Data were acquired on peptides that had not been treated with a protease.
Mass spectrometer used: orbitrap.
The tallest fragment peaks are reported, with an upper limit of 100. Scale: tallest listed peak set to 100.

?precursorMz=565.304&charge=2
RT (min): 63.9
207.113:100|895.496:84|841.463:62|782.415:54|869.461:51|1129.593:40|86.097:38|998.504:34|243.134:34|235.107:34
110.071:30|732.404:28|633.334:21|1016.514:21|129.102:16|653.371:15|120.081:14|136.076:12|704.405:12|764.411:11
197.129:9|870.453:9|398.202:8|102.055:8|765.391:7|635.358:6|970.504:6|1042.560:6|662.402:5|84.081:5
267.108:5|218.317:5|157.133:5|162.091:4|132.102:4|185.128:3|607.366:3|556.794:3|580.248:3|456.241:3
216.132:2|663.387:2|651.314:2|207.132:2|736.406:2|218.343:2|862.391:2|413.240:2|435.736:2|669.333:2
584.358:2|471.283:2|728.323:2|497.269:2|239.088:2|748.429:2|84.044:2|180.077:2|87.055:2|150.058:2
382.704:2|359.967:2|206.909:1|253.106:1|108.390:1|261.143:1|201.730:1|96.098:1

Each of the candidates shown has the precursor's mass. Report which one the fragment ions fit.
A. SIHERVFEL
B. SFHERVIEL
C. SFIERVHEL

C, peptide SFIERVHEL.

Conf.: very strong, 99%
Marked peaks: 207.113 (a2+); 895.496 (y7+); 841.463 (a7+); 782.415 (y6+); 869.461 (b7+); 1129.593 (precursor+); 86.097 (immonium L/I); 998.504 (b8+); 243.134 (y2-H2O+); 235.107 (b2+); 110.071 (immonium H); 732.404 (b6+); 633.334 (b5+); 653.371 (y5+); 120.081 (immonium F); 704.405 (a6+); 764.411 (y6-H2O+); 398.202 (y3+); 102.055 (immonium E); 765.391 (y6-NH3+); 635.358 (y5-H2O+); 970.504 (a8+); 1042.560 (y8+); 267.108 (int. HE); 132.102 (y1+); 556.794 (precursor-NH3++); 497.269 (y4+); 84.044 (immonium E-H2O); 382.704 (y6-H2O++); 261.143 (y2+)